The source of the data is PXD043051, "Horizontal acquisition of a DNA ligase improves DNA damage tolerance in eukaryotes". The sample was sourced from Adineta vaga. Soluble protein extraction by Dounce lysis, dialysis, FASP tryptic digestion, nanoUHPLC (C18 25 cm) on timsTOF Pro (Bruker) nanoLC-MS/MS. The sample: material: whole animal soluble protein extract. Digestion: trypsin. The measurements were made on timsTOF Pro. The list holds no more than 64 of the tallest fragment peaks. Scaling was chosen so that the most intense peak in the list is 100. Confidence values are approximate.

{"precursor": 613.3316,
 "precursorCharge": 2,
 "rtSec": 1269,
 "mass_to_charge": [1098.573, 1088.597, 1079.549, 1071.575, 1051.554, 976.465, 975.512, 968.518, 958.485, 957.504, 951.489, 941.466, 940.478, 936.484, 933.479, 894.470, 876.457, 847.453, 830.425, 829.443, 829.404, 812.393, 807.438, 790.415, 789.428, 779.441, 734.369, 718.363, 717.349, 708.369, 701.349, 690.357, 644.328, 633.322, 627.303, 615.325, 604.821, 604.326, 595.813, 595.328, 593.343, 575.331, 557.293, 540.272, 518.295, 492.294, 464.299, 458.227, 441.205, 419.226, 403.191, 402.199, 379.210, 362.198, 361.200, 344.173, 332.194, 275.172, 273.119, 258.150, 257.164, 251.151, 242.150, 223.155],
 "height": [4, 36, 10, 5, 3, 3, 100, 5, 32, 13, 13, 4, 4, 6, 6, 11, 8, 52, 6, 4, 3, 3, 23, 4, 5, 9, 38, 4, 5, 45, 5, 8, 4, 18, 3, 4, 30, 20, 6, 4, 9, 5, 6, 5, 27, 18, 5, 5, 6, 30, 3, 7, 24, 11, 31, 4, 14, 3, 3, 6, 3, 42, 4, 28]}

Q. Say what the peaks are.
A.
- 275.172: y2+
- 332.194: y3+
- 419.226: y4+
- 518.295: y5+
- 633.322: y6+
- 734.369: y7+
- 847.453: y8+
- 975.512: y9+
- 1088.597: y10+
- 251.151: b2+
- 379.210: b3+
- 492.294: b4+
- 593.343: b5+
- 708.369: b6+
- 807.438: b7+
- 894.470: b8+
- 951.489: b9+
- 1079.549: b10+
- 257.164: y2-H2O+
- 402.199: y4-NH3+
- 717.349: y7-NH3+
- 829.443: y8-H2O+
- 830.425: y8-NH3+
- 957.504: y9-H2O+
- 958.485: y9-NH3+
- 1071.575: y10-NH3+
- 361.200: b3-H2O+
- 575.331: b5-H2O+
- 690.357: b6-H2O+
- 789.428: b7-H2O+
- 790.415: b7-NH3+
- 876.457: b8-H2O+
- 933.479: b9-H2O+
- 223.155: a2+
- 464.299: a4+
- 779.441: a7+
- 1051.554: a10+
- 604.326: p-H2O++
- 604.821: p-NH3++
- 242.150: internal-LQ
- 273.119: internal-SGQ
- 458.227: internal-QLTD

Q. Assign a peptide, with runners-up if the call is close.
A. HLQLTDVSGQK (prob. 0.99)